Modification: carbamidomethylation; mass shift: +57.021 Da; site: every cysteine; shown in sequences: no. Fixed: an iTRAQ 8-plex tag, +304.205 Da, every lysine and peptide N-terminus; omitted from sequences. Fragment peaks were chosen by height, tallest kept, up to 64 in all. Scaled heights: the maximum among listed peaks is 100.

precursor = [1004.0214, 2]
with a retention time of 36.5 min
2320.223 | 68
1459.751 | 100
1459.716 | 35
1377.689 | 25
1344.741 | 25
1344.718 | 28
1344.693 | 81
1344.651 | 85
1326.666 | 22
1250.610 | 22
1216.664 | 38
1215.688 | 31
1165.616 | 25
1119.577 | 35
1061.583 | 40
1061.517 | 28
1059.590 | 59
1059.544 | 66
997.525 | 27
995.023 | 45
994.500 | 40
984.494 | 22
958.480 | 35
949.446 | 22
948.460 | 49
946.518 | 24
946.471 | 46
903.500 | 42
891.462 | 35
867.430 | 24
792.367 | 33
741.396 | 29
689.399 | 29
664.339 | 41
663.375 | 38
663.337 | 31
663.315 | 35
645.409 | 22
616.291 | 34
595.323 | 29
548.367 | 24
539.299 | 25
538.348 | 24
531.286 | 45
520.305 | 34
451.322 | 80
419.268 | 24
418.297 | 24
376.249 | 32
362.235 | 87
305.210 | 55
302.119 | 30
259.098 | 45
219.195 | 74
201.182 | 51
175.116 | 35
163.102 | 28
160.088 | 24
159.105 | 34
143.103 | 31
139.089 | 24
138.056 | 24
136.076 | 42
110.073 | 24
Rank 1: GWDEGVLGMQVGEVAR (confidence 99%)
Calculated mass: 2006.0198 Da; Mass error: +4.2 ppm; Explained intensity: 31%; Backbone bonds with an ion: 9 of 15; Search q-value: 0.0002
Labelled peaks: b1 = 362.235, y13 = 1344.693, y10 = 1059.544, cleaved tag = 305.210, b6 = 948.460, y9 = 946.471, parent-H2O²⁺ = 995.023, y5 = 531.286, y13-NH3²⁺ = 664.339, y1 = 175.116, y14 = 1459.716, a2 = 520.305, b4 = 792.367, b3 = 663.337, y7-NH3 = 741.396, b10 = 1377.689, y13-H2O = 1326.666

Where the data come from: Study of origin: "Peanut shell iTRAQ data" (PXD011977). Origin (species): Arachis hypogaea. Recorded for this sample: run type: fraction series; material: shell; extract: high-pH reversed-phase peptide fraction; itraq channels: mixed treatment conditions. Protein cleavage by trypsin. Measured on TripleTOF 5600.